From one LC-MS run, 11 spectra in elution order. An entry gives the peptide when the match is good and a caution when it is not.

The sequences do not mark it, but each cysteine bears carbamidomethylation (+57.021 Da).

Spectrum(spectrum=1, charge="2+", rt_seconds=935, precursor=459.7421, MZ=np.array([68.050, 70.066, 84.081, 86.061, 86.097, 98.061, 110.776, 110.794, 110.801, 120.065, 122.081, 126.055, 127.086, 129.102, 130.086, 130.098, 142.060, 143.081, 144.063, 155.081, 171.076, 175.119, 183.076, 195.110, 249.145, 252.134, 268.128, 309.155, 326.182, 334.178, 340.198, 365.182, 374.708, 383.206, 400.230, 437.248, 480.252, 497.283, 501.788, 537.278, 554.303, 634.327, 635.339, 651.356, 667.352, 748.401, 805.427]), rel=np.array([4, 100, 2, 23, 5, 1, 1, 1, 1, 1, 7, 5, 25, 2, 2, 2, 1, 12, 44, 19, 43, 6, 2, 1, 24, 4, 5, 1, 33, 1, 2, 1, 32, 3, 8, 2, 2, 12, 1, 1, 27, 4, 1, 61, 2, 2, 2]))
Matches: {"GP[+15.9949]PPHELR": "low"}
Annotated peaks: 70.066 imm. P, 86.097 imm. L/I, 143.081 a2, 171.076 b2, 175.119 y1, 195.110 int. PP, 268.128 b3, 326.182 y5²⁺, 365.182 b4, 374.708 y6²⁺, 537.278 y4-NH3, 554.303 y4, 634.327 y5-NH3, 651.356 y5

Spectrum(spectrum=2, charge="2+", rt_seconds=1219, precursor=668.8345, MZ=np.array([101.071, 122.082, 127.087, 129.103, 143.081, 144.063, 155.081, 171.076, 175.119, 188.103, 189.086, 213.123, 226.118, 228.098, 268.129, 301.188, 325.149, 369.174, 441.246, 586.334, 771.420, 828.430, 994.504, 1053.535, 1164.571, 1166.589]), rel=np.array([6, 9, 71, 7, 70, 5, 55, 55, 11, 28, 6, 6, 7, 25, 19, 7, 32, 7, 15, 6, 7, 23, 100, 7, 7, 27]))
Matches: {"GP[+15.9949]P[+15.9949]GPAGANGAP[+15.9949]GLR": "low", "GPP[+15.9949]GP[+15.9949]AGANGAP[+15.9949]GLR": "very low", "GP[+15.9949]PGP[+15.9949]AGANGAP[+15.9949]GLR": "very low"}
Annotated peaks, assuming the first: 143.081 a2, 171.076 b2, 175.119 y1, 226.118 int. GPA, 268.129 int. P[+15.9949]GP, 441.246 y4-NH3, 586.334 y6, 828.430 y9, 1053.535 y12, 1166.589 y13

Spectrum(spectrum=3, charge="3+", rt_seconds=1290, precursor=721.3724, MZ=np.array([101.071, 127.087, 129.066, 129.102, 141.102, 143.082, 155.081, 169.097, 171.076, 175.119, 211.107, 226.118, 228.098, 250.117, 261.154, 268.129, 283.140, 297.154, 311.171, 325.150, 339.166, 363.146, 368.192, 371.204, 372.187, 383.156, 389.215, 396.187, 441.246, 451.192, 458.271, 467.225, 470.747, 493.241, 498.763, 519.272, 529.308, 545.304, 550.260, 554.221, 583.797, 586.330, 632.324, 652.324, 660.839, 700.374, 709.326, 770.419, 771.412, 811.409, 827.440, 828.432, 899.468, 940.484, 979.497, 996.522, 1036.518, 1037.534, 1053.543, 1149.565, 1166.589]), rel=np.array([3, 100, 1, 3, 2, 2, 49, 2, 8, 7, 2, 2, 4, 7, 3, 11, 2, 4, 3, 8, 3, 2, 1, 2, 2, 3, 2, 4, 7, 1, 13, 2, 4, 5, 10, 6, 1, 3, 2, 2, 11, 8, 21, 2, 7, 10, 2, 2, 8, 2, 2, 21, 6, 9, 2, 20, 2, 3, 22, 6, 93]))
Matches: not identified

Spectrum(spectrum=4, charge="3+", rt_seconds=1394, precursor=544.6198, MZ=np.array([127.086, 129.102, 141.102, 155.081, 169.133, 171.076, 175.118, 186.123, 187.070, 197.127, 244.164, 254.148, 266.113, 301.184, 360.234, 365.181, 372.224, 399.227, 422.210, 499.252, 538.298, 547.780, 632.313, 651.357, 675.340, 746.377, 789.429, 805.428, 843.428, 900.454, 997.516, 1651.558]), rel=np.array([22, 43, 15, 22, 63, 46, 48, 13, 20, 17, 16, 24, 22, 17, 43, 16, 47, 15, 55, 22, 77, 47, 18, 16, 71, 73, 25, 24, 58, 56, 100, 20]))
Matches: {"PVGVQGPPGPAGEEGKR": "very high"}
Molecular formula: C70H114N22O23; Matched intensity: 61%; Bonds covered: 10 of 16; Taxon: Homo sapiens
Annotated peaks: 127.086 int. GP-CO, 155.081 int. GP, 169.133 a2, 175.118 y1, 186.123 int. GK, 187.070 int. GE, 197.127 b2, 254.148 b3, 360.234 y3, 365.181 y7-NH3²⁺, 499.252 y10²⁺, 538.298 b6, 547.780 y11²⁺, 675.340 y6, 746.377 y7, 789.429 b9, 843.428 y8, 900.454 y9

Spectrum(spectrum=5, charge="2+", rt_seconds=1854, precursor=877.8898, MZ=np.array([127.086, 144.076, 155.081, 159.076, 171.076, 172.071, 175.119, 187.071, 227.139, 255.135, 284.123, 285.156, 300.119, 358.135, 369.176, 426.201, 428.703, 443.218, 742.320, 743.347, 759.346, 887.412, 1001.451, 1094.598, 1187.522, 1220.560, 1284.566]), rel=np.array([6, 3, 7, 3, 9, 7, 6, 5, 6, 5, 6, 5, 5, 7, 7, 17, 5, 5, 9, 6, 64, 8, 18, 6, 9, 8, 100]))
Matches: {"GENGLPGENGAP[+15.9949]GPM[+15.9949]GP[+15.9949]R": "very low", "GENGLPGENGAP[+15.9949]GP[+15.9949]MGP[+15.9949]R": "very low", "GENGLPGENGAP[+15.9949]GP[+15.9949]M[+15.9949]GPR": "very low"}
Annotated peaks, assuming the first: 127.086 int. PG-CO, 144.076 int. NG-CO, 155.081 int. PG, 159.076 a2, 171.076 int. P[+15.9949]G, 172.071 int. NG, 175.119 y1, 187.071 b2, 284.123 int. PGE, 285.156 int. NGL, 358.135 b4, 742.320 y7-NH3, 759.346 y7, 887.412 y9, 1001.451 y10, 1187.522 y12, 1220.560 y13-CH4SO, 1284.566 y13

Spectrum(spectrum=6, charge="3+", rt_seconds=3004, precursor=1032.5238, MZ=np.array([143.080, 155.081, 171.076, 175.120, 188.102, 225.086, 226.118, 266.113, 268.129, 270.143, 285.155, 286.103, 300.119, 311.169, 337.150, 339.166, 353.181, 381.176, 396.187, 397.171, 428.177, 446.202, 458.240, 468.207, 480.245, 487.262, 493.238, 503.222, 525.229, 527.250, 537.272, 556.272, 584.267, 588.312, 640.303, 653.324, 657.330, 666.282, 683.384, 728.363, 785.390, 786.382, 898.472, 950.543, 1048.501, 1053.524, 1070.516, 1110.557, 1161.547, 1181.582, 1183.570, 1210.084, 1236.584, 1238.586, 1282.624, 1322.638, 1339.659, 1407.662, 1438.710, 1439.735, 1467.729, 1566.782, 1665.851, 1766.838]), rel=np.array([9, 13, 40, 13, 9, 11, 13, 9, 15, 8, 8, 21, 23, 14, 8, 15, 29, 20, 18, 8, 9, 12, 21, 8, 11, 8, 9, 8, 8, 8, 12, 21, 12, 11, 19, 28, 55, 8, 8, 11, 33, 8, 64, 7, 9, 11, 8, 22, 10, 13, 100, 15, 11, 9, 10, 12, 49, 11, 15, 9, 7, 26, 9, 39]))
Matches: {"SLYSLGGARSISFNVASGSGWAGGYGFGRGR via the M+1 peak": "low", "PFAAHCIGYPVVTLGFGFKSYVSYKMR": "very low"}
Annotated peaks, assuming the first: 175.120 y1, 588.312 b12-NH3²⁺, 1183.570 y11, 1322.638 y27²⁺, 1438.710 y29-H2O²⁺

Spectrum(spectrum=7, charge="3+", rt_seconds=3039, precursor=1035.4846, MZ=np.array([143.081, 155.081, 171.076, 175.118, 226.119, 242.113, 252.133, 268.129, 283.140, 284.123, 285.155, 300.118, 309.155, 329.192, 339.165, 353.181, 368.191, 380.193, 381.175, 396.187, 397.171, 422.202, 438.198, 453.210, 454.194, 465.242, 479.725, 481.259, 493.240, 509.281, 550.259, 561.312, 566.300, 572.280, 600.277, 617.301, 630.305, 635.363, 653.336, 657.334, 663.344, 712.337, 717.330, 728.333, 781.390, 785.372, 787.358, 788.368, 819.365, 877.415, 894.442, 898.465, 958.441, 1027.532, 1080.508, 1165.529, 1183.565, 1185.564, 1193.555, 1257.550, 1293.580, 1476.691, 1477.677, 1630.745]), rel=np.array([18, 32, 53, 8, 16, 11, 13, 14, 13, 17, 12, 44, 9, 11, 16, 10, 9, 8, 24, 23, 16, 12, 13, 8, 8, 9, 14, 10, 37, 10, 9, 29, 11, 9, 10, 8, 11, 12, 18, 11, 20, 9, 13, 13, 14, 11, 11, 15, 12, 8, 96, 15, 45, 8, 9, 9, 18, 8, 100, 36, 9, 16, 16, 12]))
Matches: {"SERSGRDTPASVDSIPLEWDHDYDLSR via the M+1 peak": "low", "ALTVPELTQQMFDSKNMMAACDPRHGR": "very low"}
Annotated peaks, assuming the first: 175.118 y1, 453.210 y7²⁺, 653.336 y5, 788.368 b7

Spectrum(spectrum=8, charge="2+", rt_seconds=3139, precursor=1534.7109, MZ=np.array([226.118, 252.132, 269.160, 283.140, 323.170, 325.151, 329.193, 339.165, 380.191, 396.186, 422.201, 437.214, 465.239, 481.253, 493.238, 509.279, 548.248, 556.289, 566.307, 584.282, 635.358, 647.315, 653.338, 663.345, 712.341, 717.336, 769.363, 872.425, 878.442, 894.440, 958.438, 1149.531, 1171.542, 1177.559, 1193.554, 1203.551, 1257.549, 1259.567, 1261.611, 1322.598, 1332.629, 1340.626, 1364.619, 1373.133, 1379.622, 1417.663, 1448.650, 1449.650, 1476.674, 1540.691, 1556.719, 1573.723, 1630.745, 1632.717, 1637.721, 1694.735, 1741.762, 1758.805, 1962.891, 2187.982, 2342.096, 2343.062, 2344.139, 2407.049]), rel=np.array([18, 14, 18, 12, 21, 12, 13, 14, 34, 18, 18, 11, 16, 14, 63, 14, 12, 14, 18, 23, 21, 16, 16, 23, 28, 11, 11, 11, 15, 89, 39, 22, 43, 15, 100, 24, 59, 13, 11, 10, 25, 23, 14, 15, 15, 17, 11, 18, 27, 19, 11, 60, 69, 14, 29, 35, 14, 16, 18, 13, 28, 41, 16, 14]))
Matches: {"GLP[+15.9949]GPPGAPGPQGFQGPPGEP[+15.9949]GEP[+15.9949]GASGPM[+15.9949]GPR": "very low", "GLP[+15.9949]GPPGAPGPQGFQGPPGEP[+15.9949]GEP[+15.9949]GASGP[+15.9949]MGPR": "very low"}
Annotated peaks, assuming the first: 226.118 int. PGA, 252.132 int. GPP, 283.140 int. GPQ, 323.170 b4-H2O, 329.193 y3, 380.191 int. PGPQ, 422.201 int. P[+15.9949]GPPG, 437.214 int. PGPQG, 493.238 int. P[+15.9949]GPPGA, 509.279 y5-CH4SO, 566.307 y6-CH4SO, 584.282 int. PGPQGF, 653.338 y7-CH4SO, 663.345 b8, 717.336 y7, 894.440 y10-CH4SO, 958.438 y10, 1171.542 y25-CH4SO²⁺, 1193.554 y13-CH4SO, 1203.551 y25²⁺, 1257.549 y13, 1322.598 y14-CH4SO, 1332.629 y29-CH4SO²⁺, 1364.619 y29²⁺, 1379.622 y15-CH4SO, 1417.663 y31-CH4SO²⁺, 1449.650 y31²⁺, 1476.674 y16-CH4SO, 1540.691 y16, 1573.723 y17-CH4SO, 1630.745 y18-CH4SO, 1637.721 y17, 1694.735 y18, 1758.805 y19-CH4SO, 1962.891 y21-CH4SO

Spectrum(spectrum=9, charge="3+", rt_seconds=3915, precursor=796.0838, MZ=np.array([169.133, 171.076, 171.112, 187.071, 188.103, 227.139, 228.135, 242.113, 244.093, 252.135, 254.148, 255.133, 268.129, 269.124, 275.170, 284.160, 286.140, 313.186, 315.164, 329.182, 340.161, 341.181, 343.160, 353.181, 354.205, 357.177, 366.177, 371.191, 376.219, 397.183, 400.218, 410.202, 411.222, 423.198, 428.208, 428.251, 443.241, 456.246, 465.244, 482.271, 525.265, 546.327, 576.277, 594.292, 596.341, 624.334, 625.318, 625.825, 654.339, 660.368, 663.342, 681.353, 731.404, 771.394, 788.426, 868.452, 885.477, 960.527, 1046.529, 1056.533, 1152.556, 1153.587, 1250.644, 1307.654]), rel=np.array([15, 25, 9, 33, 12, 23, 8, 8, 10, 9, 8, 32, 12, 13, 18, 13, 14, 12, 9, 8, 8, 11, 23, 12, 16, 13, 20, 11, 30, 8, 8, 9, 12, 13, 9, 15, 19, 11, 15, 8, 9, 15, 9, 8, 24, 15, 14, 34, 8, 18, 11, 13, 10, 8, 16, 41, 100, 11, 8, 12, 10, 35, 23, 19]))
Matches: {"GEVGLP[+15.9949]GLSGPVGPPGNPGANGLTGAK": "moderate"}
Annotated peaks: 171.076 int. P[+15.9949]G, 171.112 int. GL, 187.071 b2, 227.139 int. LP[+15.9949], 242.113 int. SGP, 252.135 int. GPP, 254.148 int. GPV, 268.129 b3-H2O, 269.124 int. PGN, 275.170 y3, 284.160 int. GLP[+15.9949], 286.140 b3, 315.164 a4, 329.182 int. GLTG, 340.161 int. NPGA, 341.181 int. GLP[+15.9949]G, 343.160 b4, 366.177 int. PPGN, 371.191 int. P[+15.9949]GLS, 376.219 y4, 397.183 int. PGANG, 423.198 int. PGNPG, 428.251 a5, 443.241 y10²⁺, 456.246 b5, 525.265 int. P[+15.9949]GLSGP, 546.327 y6, 625.825 y14²⁺, 654.339 y15²⁺, 660.368 y7, 731.404 y8, 771.394 y9-NH3, 788.426 y9, 868.452 y10-NH3, 885.477 y10, 1056.533 y12, 1153.587 y13, 1250.644 y14, 1307.654 y15

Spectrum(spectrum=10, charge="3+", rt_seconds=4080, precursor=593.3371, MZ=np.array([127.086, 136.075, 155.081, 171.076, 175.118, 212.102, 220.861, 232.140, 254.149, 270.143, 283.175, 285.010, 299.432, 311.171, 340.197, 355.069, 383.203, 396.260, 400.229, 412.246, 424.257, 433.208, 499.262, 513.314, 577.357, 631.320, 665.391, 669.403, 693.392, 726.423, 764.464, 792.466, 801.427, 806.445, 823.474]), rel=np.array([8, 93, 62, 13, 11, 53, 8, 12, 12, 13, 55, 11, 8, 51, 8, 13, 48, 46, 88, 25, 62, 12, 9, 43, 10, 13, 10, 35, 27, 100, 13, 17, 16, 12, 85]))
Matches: {"VP[+15.9949]GVGLPGVYPGGVLPGAR": "low", "VPGVGLP[+15.9949]GVYPGGVLPGAR": "very low"}
Annotated peaks, assuming the first: 127.086 int. PG-CO, 136.075 imm. Y, 155.081 int. PG, 171.076 int. P[+15.9949]G, 175.118 y1, 212.102 int. PGG, 254.149 int. PGV, 270.143 b3, 311.171 int. PGGV, 383.203 y4-NH3, 400.229 y4, 412.246 y9²⁺, 424.257 int. PGGVL, 513.314 y5, 669.403 y7, 693.392 b8, 726.423 y8, 764.464 a9, 792.466 b9, 806.445 y9-NH3, 823.474 y9

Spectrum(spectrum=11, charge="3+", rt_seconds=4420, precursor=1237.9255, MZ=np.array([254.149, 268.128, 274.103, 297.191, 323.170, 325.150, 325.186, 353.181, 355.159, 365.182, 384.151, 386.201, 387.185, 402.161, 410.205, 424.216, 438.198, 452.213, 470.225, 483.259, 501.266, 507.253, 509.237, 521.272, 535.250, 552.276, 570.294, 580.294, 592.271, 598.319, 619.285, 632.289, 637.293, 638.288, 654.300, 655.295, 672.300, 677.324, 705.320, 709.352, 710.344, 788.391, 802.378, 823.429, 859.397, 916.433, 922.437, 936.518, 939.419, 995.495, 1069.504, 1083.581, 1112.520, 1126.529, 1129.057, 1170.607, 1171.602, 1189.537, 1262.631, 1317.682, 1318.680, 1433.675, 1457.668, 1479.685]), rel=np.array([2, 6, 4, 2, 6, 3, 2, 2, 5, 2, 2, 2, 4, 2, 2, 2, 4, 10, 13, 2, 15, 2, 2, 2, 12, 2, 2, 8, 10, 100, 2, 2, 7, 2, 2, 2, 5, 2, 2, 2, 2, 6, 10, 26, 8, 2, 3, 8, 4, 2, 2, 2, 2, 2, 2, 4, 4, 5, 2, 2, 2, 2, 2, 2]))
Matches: {"TGDAGPVGPP[+15.9949]GP[+15.9949]PGP[+15.9949]P[+15.9949]GPPGPPSAGFDFSFLPQPPQEK": "very low", "TGDAGPVGP[+15.9949]PGPP[+15.9949]GP[+15.9949]P[+15.9949]GPPGPPSAGFDFSFLPQPPQEK": "very low", "TGDAGPVGP[+15.9949]PGP[+15.9949]PGPP[+15.9949]GPP[+15.9949]GPPSAGFDFSFLPQPPQEK": "very low"}
Annotated peaks, assuming the first: 254.149 int. GPV, 268.128 int. GPP[+15.9949], 274.103 b3, 323.170 int. PQP, 325.150 int. GPP[+15.9949]G, 325.186 int. AGPV, 353.181 int. PPSA, 355.159 int. PQE, 365.182 int. P[+15.9949]GPP, 384.151 b5-H2O, 386.201 y3-H2O, 387.185 y3-NH3, 402.161 b5, 410.205 int. PPSAG, 438.198 int. P[+15.9949]GP[+15.9949]PG, 452.213 int. PPQE, 483.259 y4-H2O, 501.266 y4, 507.253 int. PGPPSA, 521.272 int. PVGPP[+15.9949]G, 535.250 int. PP[+15.9949]GP[+15.9949]PG, 598.319 y5, 637.293 b8-H2O, 677.324 int. PQPPQE, 709.352 y6-NH3, 823.429 y7, 936.518 y8, 1083.581 y9, 1170.607 y10, 1171.602 y10+i, 1189.537 b14, 1317.682 y11, 1318.680 y11+i

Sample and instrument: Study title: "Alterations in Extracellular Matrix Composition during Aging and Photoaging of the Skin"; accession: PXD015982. Species of origin: Homo sapiens. The sample: material: skin, forearm (sun-exposed); extract: insoluble ECM fraction (CNBr digest). The protease used was trypsin. Instrument of acquisition: LTQ Orbitrap Velos.